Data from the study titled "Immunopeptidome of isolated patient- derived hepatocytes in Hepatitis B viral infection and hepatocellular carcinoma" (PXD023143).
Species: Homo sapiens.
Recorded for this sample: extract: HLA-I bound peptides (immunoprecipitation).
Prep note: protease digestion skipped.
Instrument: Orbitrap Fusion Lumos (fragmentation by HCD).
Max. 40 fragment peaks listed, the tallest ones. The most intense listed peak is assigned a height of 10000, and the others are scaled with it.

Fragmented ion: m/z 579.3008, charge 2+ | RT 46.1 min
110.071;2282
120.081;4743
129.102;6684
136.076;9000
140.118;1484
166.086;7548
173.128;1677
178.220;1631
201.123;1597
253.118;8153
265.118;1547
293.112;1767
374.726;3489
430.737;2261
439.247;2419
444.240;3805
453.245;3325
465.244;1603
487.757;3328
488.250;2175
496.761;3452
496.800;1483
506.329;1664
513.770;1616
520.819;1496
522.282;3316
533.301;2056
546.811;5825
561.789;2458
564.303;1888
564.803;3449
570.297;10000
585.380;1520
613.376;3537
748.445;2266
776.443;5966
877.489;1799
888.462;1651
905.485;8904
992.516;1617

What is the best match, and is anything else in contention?
QRKSLYESF, probability 0.99

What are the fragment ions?
120.081 is imm F | 136.076 is imm Y | 166.086 is y1 | 173.128 is internal-SL-CO | 201.123 is internal-SL | 253.118 is y2 | 265.118 is internal-YE-CO | 293.112 is internal-YE | 444.240 is b7-H2O²⁺ | 453.245 is b7²⁺ | 487.757 is b8-H2O²⁺ | 488.250 is b8-NH3²⁺ | 496.761 is b8²⁺ | 570.297 is precursor-H2O²⁺ | 585.380 is a5 | 613.376 is b5 | 748.445 is a6 | 776.443 is b6 | 877.489 is a7 | 888.462 is b7-NH3 | 905.485 is b7 | 992.516 is b8

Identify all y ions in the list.
y1 and y2.

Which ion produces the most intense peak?
Peak m/z 570.297 -> precursor-H2O²⁺: the whole peptide after loss of water.

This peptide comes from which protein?
Negative elongation factor E (NELFE, P18615), residues 128 to 136.

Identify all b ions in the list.
b5, b6, b7 and b8.